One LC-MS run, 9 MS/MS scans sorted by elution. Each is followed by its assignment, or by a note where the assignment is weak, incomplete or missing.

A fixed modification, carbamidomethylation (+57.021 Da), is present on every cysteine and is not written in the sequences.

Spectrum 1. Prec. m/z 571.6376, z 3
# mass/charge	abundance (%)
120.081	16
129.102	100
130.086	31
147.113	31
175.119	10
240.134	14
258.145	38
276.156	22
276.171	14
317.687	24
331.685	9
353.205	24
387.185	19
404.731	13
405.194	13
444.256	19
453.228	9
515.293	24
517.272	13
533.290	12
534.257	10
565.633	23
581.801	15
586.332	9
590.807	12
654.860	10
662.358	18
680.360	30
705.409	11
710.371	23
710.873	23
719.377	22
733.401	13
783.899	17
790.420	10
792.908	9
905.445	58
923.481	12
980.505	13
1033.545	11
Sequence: KRTEFAGDKFKEEK
Probability correct: 0.99
Mods: none | Calculated mass: 1711.8893 Da | Precursor mass error: +1.0 ppm | Bonds covered: 11 of 13 | Protein: Mitochondrial import inner membrane translocase subunit TIM44 (TIMM44, O43615) | Taxon: Homo sapiens
What each peak is: {"147.11": "y1", "276.16": "y2", "405.19": "y3", "533.29": "y4", "680.36": "y5", "404.73": "y6++", "923.48": "y7", "980.51": "y8", "792.91": "y13++", "515.29": "b4", "662.36": "b5", "331.69": "b5++", "733.40": "b6", "790.42": "b7", "905.45": "b8", "453.23": "b8++", "1033.55": "b9", "517.27": "b9++", "590.81": "b10++", "654.86": "b11++", "719.38": "b12++", "783.90": "b13++", "129.10": "y1-H2O", "130.09": "y1-NH3", "258.15": "y2-H2O", "387.19": "y3-H2O", "581.80": "b10-H2O++", "710.37": "b12-H2O++", "710.87": "b12-NH3++", "565.63": "precursor-H2O+++", "276.17": "int KF", "534.26": "int FKEE", "120.08": "imm(F)"}

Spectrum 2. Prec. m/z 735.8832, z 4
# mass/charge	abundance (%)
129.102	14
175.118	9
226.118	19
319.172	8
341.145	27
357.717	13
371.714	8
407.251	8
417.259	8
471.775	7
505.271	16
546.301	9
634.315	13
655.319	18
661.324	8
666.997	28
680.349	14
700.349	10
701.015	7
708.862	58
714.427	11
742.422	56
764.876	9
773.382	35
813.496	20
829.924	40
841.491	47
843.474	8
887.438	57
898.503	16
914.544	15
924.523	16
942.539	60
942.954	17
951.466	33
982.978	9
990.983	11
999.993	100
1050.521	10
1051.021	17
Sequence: FLREPVVTPQDLEGPGRAESKESVGSR
Probability correct: 0.99
Mods: none | Calculated mass: 2939.5101 Da | Precursor mass error: -2.2 ppm | Bonds covered: 15 of 26 | Protein: Microtubule-associated protein 1S (MAP1S, Q66K74) | Taxon: Homo sapiens
What each peak is: {"175.12": "y1", "319.17": "y3", "505.27": "y5", "634.32": "y6", "680.35": "y13++", "708.86": "y14++", "773.38": "y15++", "829.92": "y16++", "887.44": "y17++", "951.47": "y18++", "999.99": "y19++", "667.00": "y19+++", "1050.52": "y20++", "417.26": "b3", "546.30": "b4", "742.42": "b6", "371.71": "b6++", "841.49": "b7", "942.54": "b8", "471.78": "b8++", "700.35": "y14-NH3++", "764.88": "y15-NH3++", "942.95": "y18-NH3++", "990.98": "y19-H2O++", "924.52": "b8-H2O", "714.43": "a6", "813.50": "a7", "914.54": "a8", "226.12": "int PQ", "341.15": "int PQD", "1051.02": "y20++ isotope"}

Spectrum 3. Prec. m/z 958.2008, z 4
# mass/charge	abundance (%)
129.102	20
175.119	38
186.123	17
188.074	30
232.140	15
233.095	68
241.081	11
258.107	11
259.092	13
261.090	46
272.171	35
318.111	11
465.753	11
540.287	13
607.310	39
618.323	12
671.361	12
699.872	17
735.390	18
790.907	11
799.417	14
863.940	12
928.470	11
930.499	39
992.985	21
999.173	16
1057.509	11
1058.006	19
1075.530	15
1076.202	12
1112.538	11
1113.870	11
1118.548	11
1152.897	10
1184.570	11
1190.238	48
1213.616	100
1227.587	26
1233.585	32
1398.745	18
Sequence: MEGGTENDLRILEQEEEEEQAGKPGEPSKKEEGR picked at isotope +1
Probability correct: 0.80
Other contenders: MEGGTEN[Deamidated]DLRILEQEEEEEQAGKPGEPSKKEEGR 0.05; another sequence or form 0.15
The extra dalton could be deamidation or an isotope peak.
Protein: Serrate RNA effector molecule homolog (SRRT, Q9BXP5) | Taxon: Homo sapiens
What each peak is for the leading candidate: {"175.12": "y1", "232.14": "y2", "618.32": "y5", "930.50": "y8", "465.75": "y8++", "1213.62": "y11", "607.31": "y11++", "671.36": "y12++", "1398.75": "y13", "699.87": "y13++", "735.39": "y14++", "799.42": "y15++", "863.94": "y16++", "928.47": "y17++", "992.99": "y18++", "1057.51": "y19++", "999.17": "y26+++", "1075.53": "y28+++", "1118.55": "y29+++", "1190.24": "y32+++", "261.09": "b2", "318.11": "b3", "1113.87": "b30+++", "790.91": "y15-NH3++", "233.10": "a2", "186.12": "int GK", "241.08": "int EE-H2O", "258.11": "int EQ", "259.09": "int EE", "1058.01": "y19++ isotope"}

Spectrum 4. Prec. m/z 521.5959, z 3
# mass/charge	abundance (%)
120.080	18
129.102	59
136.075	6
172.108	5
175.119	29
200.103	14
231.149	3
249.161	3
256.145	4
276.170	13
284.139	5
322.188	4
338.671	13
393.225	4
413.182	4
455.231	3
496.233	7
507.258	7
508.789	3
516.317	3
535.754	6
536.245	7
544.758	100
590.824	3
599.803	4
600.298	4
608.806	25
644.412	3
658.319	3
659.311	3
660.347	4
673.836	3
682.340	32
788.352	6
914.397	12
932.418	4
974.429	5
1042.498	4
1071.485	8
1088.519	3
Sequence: [Carbamyl]-GVFKPWEERTDR
Probability correct: 0.99
Mods: carbamylation on the N-terminus | Calculated mass: 1561.7637 Da | Precursor mass error: +1.4 ppm | Bonds covered: 6 of 11 | Protein: PITH domain-containing protein 1 (PITHD1, Q9GZP4) | Taxon: Homo sapiens
What each peak is: {"175.12": "y1", "338.67": "y5++", "496.23": "y7++", "1088.52": "y8", "544.76": "y8++", "608.81": "y9++", "682.34": "y10++", "455.23": "y10+++", "200.10": "b2", "659.31": "y5-NH3", "788.35": "y6-NH3", "974.43": "y7-NH3", "1071.49": "y8-NH3", "535.75": "y8-H2O++", "536.25": "y8-NH3++", "599.80": "y9-H2O++", "600.30": "y9-NH3++", "172.11": "a2", "256.15": "int PW-CO", "276.17": "int FK", "284.14": "int PW", "413.18": "int PWE", "120.08": "imm(F)"}

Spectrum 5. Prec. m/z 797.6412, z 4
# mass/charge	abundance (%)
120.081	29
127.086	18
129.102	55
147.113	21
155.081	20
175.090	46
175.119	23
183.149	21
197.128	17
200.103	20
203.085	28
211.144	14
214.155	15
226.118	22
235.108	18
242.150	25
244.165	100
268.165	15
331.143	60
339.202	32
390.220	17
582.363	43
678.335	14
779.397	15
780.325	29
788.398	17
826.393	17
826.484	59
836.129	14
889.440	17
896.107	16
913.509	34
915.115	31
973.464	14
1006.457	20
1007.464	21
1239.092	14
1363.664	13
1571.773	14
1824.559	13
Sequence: MAQLGPISDAKENPYGEDDNKSPFPLQPK picked at isotope +1
Probability correct: 0.90
Mods: none | Calculated mass: 3185.5339 Da | Bonds covered: 12 of 28 | Protein: Integrator complex subunit 14 (INTS14, Q96SY0) | Taxon: Homo sapiens
What each peak is: {"147.11": "y1", "244.17": "y2", "582.36": "y5", "826.48": "y7", "913.51": "y8", "1571.77": "y14", "973.46": "y17++", "896.11": "y24+++", "915.12": "y25+++", "203.09": "b2", "331.14": "b3", "678.34": "b13++", "129.10": "y1-H2O", "1363.66": "y25-NH3++", "175.09": "a2", "127.09": "int GP-CO", "155.08": "int GP", "183.15": "int PI-CO", "200.10": "int AQ", "211.14": "int PI", "214.16": "int QL-CO", "226.12": "int QP", "242.15": "int QL", "268.17": "int LGP", "339.20": "int PLQ", "120.08": "imm(F)"}

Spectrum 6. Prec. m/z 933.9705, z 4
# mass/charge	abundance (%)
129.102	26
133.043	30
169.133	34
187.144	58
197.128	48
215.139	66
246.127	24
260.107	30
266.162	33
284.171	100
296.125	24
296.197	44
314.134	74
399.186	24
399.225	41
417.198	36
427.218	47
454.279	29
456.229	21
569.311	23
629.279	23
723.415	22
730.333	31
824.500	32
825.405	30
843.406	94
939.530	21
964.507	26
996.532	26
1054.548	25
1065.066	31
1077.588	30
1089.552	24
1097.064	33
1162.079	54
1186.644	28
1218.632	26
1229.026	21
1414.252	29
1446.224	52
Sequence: LTSDPTDIPVVCLESDNGNIM[Oxidation]IQKHDGITVAVHK
Probability correct: 0.90
Mods: oxidation on M21 | Calculated mass: 3731.8499 Da | Precursor mass error: +0.8 ppm | Bonds covered: 11 of 33 | Protein: Ragulator complex protein LAMTOR5 (LAMTOR5, O43504) | Taxon: Homo sapiens
What each peak is: {"284.17": "y2", "454.28": "y4", "824.50": "y8", "939.53": "y9", "723.42": "y13++", "569.31": "y15+++", "1097.06": "y20++", "215.14": "b2", "417.20": "b4", "730.33": "b7", "843.41": "b8", "129.10": "y1-H2O", "266.16": "y2-H2O", "1065.07": "y20-CH4SO++", "197.13": "b2-H2O", "399.19": "b4-H2O", "825.41": "b8-H2O", "187.14": "a2", "260.11": "int VC", "296.13": "int DPT-H2O", "296.20": "int PVV", "314.13": "int DPT", "427.22": "int PTDI", "456.23": "int PVVC", "133.04": "imm(C(cam))"}

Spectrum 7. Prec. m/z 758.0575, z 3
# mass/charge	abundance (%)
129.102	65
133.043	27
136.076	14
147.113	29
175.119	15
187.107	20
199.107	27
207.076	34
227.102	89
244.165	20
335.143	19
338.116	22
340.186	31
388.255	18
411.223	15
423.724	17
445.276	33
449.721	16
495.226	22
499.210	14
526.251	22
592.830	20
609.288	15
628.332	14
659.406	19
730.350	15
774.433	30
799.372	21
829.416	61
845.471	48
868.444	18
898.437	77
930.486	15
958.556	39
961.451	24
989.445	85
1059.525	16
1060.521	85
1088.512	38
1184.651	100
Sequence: VSSGRDLNCVPEIADTLGAVAK
Probability correct: 0.99
Mods: only the fixed ones | Calculated mass: 2271.1529 Da | Precursor mass error: -1.0 ppm | Bonds covered: 11 of 21 | Protein: Protein arginine N-methyltransferase 5 (PRMT5, O14744) | Taxon: Homo sapiens
What each peak is: {"147.11": "y1", "388.26": "y4", "445.28": "y5", "659.41": "y7", "774.43": "y8", "845.47": "y9", "958.56": "y10", "1184.65": "y12", "592.83": "y12++", "187.11": "b2", "829.42": "b8", "989.45": "b9", "495.23": "b9++", "1088.51": "b10", "129.10": "y1-H2O", "961.45": "a9", "1060.52": "a10", "199.11": "int PE-CO", "227.10": "int PE", "340.19": "int PEI", "411.22": "int PEIA", "526.25": "int PEIAD", "133.04": "imm(C(cam))"}

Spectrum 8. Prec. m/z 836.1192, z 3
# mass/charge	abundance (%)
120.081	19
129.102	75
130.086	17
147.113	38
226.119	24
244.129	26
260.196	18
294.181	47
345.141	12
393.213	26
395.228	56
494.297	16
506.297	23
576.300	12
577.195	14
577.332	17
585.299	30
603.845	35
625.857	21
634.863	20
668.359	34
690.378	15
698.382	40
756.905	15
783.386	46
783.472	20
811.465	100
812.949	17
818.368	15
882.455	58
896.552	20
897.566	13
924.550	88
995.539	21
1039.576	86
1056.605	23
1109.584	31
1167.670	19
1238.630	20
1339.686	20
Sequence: GERLELLIDKTENLVDSSVTFK
Probability correct: 0.99
Mods: none | Calculated mass: 2505.3326 Da | Precursor mass error: +1.3 ppm | Bonds covered: 16 of 21 | Protein: Vesicle-associated membrane protein 7 (VAMP7, P51809) | Taxon: Homo sapiens
What each peak is: {"147.11": "y1", "294.18": "y2", "395.23": "y3", "494.30": "y4", "668.36": "y6", "783.39": "y7", "882.46": "y8", "995.54": "y9", "1109.58": "y10", "1238.63": "y11", "585.30": "b5", "698.38": "b6", "811.47": "b7", "924.55": "b8", "1039.58": "b9", "1167.67": "b10", "634.86": "b11++", "812.95": "b14++", "129.10": "y1-H2O", "130.09": "y1-NH3", "625.86": "b11-H2O++", "690.38": "b12-H2O++", "783.47": "a7", "896.55": "a8", "244.13": "int DK", "345.14": "int TEN", "120.08": "imm(F)"}

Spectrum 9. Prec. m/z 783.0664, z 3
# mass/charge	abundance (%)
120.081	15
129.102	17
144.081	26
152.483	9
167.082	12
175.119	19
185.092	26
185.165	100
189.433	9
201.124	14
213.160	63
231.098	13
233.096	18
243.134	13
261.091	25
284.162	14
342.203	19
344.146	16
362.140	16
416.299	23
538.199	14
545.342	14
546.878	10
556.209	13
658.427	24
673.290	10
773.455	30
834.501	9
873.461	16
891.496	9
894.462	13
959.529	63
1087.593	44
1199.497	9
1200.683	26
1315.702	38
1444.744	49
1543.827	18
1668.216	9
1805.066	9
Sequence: VLEMETTVEDLQWDIEKLR
Probability correct: 0.99
Mods: none | Calculated mass: 2346.1777 Da | Precursor mass error: -0.1 ppm | Bonds covered: 14 of 18 | Protein: E3 ubiquitin-protein ligase BRE1B (RNF40, O75150) | Taxon: Homo sapiens
What each peak is: {"175.12": "y1", "416.30": "y3", "545.34": "y4", "658.43": "y5", "773.46": "y6", "959.53": "y7", "1087.59": "y8", "1200.68": "y9", "1315.70": "y10", "1444.74": "y11", "1543.83": "y12", "873.46": "y14++", "213.16": "b2", "342.20": "b3", "185.17": "a2", "201.12": "int TV", "231.10": "int ET", "233.10": "int EM-CO", "243.13": "int LE", "261.09": "int EM", "344.15": "int VED", "362.14": "int MET"}

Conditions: The analysed material came from Homo sapiens. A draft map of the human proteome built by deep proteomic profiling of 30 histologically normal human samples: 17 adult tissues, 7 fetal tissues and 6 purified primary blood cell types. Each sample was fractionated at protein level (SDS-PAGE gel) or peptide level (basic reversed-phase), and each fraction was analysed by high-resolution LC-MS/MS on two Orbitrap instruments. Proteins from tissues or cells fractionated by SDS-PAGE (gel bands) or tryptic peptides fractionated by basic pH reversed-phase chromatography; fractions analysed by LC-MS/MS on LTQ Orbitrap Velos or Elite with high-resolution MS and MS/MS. Experimental condition: clinical group: histologically normal; time: fetal; material: ovary; extract: basic reversed-phase peptide fractionation; method: basic reversed-phase fractionation, LTQ Orbitrap Elite; fraction: 23. Digestion protease: trypsin. MS/MS fragmentation: HCD.